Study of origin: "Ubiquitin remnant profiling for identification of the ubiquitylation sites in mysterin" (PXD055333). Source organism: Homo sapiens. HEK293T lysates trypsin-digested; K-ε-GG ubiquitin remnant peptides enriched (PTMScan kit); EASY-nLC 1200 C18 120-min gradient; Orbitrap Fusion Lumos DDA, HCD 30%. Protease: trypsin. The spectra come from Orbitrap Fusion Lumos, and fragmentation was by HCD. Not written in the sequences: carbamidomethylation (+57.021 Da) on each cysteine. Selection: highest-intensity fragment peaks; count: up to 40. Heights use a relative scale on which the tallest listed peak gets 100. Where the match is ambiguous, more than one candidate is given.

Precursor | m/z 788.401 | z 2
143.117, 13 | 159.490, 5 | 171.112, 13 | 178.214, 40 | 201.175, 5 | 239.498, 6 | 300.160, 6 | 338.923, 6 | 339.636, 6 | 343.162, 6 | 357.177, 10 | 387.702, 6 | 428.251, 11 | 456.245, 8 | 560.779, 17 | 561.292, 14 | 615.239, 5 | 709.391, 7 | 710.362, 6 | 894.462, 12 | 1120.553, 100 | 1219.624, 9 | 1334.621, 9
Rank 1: GIADVPEWFK(+114.04)GSR (0.90)
Modifications: a diglycine remnant of ubiquitin on K10; Elemental formula: C71H106N20O21; Theoretical neutral mass: 1574.7841 Da; Backbone bonds with an ion: 4 of 12; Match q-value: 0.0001; Protein match: Acetoacetyl-CoA synthetase (AACS, Q86V21); Location: 86-98; Neutral mass: 1574.787 Da
Ions assigned: 143.117 -> a2+, 171.112 -> b2+, 357.177 -> b4+, 428.251 -> a5+, 456.245 -> b5+, 560.779 -> y8++, 894.462 -> y6+, 1120.553 -> y8+, 1219.624 -> y9+